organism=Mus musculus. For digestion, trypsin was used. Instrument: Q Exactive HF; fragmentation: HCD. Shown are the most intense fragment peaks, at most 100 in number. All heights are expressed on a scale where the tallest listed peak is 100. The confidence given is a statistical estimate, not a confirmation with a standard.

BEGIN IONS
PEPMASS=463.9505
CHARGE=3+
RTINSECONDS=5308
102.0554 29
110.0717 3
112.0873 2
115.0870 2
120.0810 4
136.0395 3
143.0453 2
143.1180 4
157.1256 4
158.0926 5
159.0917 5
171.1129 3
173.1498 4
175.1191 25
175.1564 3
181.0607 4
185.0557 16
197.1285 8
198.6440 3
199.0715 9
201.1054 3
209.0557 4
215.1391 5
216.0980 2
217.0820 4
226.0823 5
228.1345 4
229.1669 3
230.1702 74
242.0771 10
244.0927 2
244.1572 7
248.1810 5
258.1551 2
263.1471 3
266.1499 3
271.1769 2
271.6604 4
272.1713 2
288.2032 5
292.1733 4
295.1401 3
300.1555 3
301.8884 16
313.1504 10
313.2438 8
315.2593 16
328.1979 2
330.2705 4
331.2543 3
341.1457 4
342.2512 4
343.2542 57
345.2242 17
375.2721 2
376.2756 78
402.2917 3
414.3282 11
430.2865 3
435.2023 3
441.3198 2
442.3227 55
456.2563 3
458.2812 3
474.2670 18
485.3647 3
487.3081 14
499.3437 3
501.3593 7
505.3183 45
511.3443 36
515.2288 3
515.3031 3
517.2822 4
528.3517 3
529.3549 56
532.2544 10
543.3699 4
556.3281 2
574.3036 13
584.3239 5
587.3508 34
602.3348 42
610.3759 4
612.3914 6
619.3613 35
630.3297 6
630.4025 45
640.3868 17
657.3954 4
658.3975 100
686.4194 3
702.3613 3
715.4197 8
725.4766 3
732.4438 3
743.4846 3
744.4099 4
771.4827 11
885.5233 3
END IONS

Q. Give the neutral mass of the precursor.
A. Taking the proton mass 1.00728 off the m/z and then multiplying by 3 gives 1388.830 Da.

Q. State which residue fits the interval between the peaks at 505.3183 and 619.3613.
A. The residue matching the gap of 114.0430 is asparagine (N), residue mass 114.0429.

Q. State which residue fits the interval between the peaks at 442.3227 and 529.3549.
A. The gap comes to 87.0322. The residue that fits is serine (S), residue mass 87.0320.

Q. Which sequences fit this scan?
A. [TMT6plex]-LVSELNEK[TMT6plex], 0.99

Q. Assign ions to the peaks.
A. immonium E at 102.06, internal SE-H2O at 199.07, internal NE-CO at 216.10, internal SE at 217.08, internal NE-H2O at 226.08, internal LN at 228.13, tag ion at 230.17, internal NE at 244.09, y2-H2O(2+) at 244.16, a1 at 315.26, b1 at 343.25, y1 at 376.28, a2 at 414.33, b2 at 442.32, y2-H2O at 487.31, a3 at 501.36, y2 at 505.32, b3-H2O at 511.34, b3 at 529.35, y3-NH3 at 602.33, y3 at 619.36, a4 at 630.40, b4-H2O at 640.39, b4 at 658.40, y4-NH3 at 715.42, y4 at 732.44, a5 at 743.48, b5 at 771.48, b6 at 885.52